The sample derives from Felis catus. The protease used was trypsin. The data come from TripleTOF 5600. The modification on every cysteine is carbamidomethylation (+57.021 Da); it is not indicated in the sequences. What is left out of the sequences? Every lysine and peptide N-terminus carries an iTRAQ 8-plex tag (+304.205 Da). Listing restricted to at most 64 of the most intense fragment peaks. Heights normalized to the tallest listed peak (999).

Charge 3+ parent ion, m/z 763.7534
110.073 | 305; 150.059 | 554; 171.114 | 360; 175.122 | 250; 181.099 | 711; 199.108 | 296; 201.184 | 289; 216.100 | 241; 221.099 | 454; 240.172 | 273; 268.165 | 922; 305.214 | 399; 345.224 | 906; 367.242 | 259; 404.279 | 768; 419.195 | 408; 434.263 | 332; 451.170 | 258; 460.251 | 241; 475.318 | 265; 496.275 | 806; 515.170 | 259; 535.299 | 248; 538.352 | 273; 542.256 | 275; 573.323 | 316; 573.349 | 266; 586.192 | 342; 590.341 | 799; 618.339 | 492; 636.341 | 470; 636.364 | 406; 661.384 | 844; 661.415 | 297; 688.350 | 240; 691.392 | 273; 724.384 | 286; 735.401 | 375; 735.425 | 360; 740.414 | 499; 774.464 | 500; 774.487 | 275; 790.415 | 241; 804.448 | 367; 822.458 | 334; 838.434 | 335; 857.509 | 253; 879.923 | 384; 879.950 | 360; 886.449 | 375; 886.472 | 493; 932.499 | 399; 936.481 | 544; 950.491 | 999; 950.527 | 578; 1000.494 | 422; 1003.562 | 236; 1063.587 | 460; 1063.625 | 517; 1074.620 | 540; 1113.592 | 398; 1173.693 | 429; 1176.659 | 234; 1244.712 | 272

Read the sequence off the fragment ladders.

The precursor has m/z 763.7534 and charge 3+, which gives a neutral mass of 2288.238 Da.

y series, reading in from the C-terminus, initial value water plus a proton (19.018):
y1 175.122: +156.104 = R
y3 345.224: +170.102 = possibly A + V, or G + L/I
y4 460.251: +115.027 = D
y6 688.350: +228.099 = possibly D + L/I, or E + V, or M + P, or N + N
y? 1000.494: +312.144 = residues left unassigned
y? 1113.592: +113.098 = L/I
End of the y ladder to MH+: 1175.65 = residues left unassigned

With a proton (1.007) as the starting point, the b ladder from the N-terminus reads:
b1 434.263: +433.256 = E with the terminal +304.21
b2 535.299: +101.036 = T
b3 636.341: +101.042 = T
b4 735.425: +99.084 = V
b5 822.458: +87.033 = S
b6 950.527: +128.069 = Q

Between the cleavages of b 950.527 and y 1113.592, by the precursor mass: 226.13 = residues left unassigned

Sequence with mass gaps: ETTVSQ[226.13]L[312.144][228.099]D[170.102]R. Each L may be isoleucine.

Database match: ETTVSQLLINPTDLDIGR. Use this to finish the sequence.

- LL: calculated 226.168, observed 226.13
- NPT: calculated 312.143, observed 312.144
- DL: calculated 228.111, observed 228.099
- IG: calculated 170.106, observed 170.102
Total: 2288.253 Da calculated, 2288.238 Da from the precursor.

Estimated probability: 99%
Annotated peaks:
175.122,y1
305.214,intact tag
345.224,y3
434.263,b1
460.251,y4
535.299,b2
618.339,b3-H2O
636.341,b3
661.384,y12-H2O^2+
688.350,y6
735.425,b4
804.448,b5-H2O
822.458,b5
886.472,y8
932.499,b6-H2O
950.527,b6
1000.494,y9
1063.587,b7
1113.592,y10
1176.659,b8